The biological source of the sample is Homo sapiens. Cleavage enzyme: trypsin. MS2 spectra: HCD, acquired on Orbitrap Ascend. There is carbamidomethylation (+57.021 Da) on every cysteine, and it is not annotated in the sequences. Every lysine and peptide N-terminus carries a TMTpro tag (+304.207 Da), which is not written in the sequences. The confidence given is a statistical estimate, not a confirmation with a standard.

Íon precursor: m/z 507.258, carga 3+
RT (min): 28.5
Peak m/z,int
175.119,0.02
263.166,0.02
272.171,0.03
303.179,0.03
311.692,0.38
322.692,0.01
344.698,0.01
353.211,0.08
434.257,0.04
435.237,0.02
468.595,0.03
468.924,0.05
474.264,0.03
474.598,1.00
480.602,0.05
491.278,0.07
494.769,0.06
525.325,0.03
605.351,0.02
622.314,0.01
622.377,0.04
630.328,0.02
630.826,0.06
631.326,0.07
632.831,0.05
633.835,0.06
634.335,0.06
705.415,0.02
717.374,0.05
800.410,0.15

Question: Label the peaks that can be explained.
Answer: [(175.119, "y1"), (263.166, "y4(2+)"), (272.171, "y2"), (303.179, "y5-NH3(2+)"), (311.692, "y5(2+)"), (353.211, "y6-H3PO4(2+)"), (434.257, "b1"), (474.598, "prec-H3PO4(3+)"), (491.278, "b2"), (494.769, "y9-H3PO4(2+)"), (525.325, "y4"), (605.351, "y5-NH3"), (622.377, "y5"), (705.415, "y6-H3PO4"), (717.374, "b4"), (800.410, "b5-H3PO4")]

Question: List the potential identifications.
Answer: EGPET(ph)PPRPR (99%)

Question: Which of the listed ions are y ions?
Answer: y1, y2, y4 and y5.